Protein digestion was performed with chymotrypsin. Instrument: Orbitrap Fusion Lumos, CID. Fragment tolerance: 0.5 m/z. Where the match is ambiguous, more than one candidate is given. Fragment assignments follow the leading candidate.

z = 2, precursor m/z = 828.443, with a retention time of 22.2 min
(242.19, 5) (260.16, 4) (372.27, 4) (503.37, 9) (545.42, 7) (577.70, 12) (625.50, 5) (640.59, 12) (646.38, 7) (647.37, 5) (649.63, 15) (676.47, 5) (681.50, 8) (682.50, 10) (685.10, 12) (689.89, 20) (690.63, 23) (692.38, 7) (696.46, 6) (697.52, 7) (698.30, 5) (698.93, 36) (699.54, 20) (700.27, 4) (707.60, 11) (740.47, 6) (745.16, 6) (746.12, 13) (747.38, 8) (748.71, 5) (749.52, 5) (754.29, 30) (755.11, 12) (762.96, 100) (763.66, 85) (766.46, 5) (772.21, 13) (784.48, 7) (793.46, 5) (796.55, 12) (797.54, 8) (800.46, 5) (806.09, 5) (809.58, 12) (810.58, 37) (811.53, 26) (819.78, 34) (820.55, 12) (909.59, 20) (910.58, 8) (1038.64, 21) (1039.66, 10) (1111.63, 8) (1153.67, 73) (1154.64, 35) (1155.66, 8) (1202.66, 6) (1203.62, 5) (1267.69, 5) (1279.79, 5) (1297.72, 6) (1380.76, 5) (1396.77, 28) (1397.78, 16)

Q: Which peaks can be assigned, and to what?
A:
260.16	y2 +QL
503.37	y5 +GSV
747.38	y7 +ED
1111.63	y10 +HNI
1267.69	y11 +R
1380.76	y12 +I
545.42	b4
682.50	b5 +H
796.55	b6 +N
909.59	b7 +I
1038.64	b8 +E
1153.67	b9 +D
577.70	b9++
1297.72	b11 +GS
649.63	b11++
1396.77	b12 +V
698.93	b12++
762.96	b13++ +Q
242.19	y2-H2O
746.12	y13-H2O++
372.27	b3-NH3
1279.79	b11-H2O
819.78	precursor-H2O++
910.58	b7 isotope
1039.66	b8 isotope
1154.64	b9 isotope
1397.78	b12 isotope

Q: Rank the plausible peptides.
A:
* FKIRHNIEDGSVQL [0.99]

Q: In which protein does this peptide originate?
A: Green fluorescent protein (GFP, P42212, Aequorea victoria), residues 165 to 178.

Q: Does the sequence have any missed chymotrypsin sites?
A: missed=1; after F1.

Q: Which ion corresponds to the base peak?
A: Ion b13++ is the peak at m/z 762.96: the first 13 residues (FKIRHNIEDGSVQ), charge 2+.

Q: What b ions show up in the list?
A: b4, b5, b6, b7, b8, b9, b11, b12 and b13.